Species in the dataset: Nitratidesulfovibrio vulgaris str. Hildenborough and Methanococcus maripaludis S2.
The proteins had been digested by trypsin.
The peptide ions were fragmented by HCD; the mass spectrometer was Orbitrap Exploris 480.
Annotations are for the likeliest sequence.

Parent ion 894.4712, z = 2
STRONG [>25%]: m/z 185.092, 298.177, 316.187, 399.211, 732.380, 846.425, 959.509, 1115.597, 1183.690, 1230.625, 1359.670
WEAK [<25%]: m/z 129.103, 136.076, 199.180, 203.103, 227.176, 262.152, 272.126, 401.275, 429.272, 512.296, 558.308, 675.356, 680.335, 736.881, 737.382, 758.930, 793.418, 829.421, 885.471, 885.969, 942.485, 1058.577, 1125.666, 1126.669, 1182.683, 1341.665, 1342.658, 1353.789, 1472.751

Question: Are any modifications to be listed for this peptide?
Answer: No, nothing to report.

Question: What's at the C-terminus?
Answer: R, that is, arginine.

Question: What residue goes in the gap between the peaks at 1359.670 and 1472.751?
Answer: The spacing of 113.081 matches leucine or isoleucine (L/I), whose residue mass is 113.084.

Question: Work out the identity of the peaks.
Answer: immonium Y at 136.076, b2-H2O at 185.092, internal-LI-CO at 199.180, b2 at 203.103, internal-LI at 227.176, y2 at 262.152, b3-H2O at 298.177, b3 at 316.187, y3 at 399.211, a4 at 401.275, b4 at 429.272, y4 at 512.296, y5 at 675.356, y12++ at 680.335, y6 at 732.380, y13++ at 736.881, y13++ isotope at 737.382, y14++ at 793.418, y7 at 846.425, p-H2O++ at 885.471, p-H2O++ isotope at 885.969, y8-NH3 at 942.485, y8 at 959.509, y9 at 1058.577, y10 at 1115.597, y11 at 1230.625, y12-H2O at 1341.665, y12 at 1359.670, y13 at 1472.751

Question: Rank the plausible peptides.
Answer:
1) TTLIEDGVLNGYLHSR (99%)
Probably mixed in: EAAYGLGPVDAAINAVKK [z=2] - b3 at 272.126, y11 at 1125.666, y12 at 1182.683, b14 at 1342.658